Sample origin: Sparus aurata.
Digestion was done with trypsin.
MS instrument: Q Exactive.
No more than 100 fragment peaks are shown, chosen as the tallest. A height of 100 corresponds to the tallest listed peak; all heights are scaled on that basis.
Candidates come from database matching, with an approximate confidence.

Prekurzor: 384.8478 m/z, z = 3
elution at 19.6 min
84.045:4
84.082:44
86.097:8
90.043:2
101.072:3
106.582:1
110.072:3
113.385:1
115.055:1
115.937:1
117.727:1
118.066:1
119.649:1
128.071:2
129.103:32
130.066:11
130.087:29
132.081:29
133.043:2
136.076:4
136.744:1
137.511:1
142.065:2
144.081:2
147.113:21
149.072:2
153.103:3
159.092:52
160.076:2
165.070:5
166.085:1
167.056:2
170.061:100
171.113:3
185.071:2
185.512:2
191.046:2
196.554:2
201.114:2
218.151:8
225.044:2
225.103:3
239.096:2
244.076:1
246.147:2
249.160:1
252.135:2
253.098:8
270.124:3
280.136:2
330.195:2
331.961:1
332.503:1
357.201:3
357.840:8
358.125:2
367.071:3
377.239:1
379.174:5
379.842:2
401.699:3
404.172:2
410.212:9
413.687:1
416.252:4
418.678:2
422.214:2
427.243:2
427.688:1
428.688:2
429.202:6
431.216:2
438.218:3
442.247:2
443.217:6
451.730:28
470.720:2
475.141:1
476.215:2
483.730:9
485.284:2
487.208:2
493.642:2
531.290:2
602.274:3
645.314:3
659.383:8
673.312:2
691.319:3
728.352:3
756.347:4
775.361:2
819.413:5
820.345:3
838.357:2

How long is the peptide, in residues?
A total of 9 residues.

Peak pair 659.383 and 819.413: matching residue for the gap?
Subtraction gives 160.030, which matches the residue mass of cysteine (C) with carbamidomethylation (160.031).

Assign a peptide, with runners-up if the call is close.
WM(ox)C(cam)SRPTAK
Estimated confidence: confident

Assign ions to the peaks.
y1 147.113, y2 218.151, y4 416.252, y6 659.383, y6++ 330.195, y7 819.413, y7++ 410.212, y8++ 483.730, y1-H2O 129.103, y1-NH3 130.087, y7-NH3++ 401.699, y8-CH4SO++ 451.730, b2-CH4SO 270.124, p-NH3+++ 379.174, int C(cam)SR 404.172, immonium K-NH3 84.082, immonium C(cam) 133.043, immonium W 159.092

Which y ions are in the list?
y1, y2, y4, y6, y7 and y8.

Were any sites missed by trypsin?
It has none.

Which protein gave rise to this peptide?
Epoxide hydrolase 2, cytoplasmic (LOC115577027, A0A671Z0Y3), residues 478 to 486 (other genes whose proteins hold it: 1).

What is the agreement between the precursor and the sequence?
Theoretical m/z 384.8478; mass error 0.0 ppm.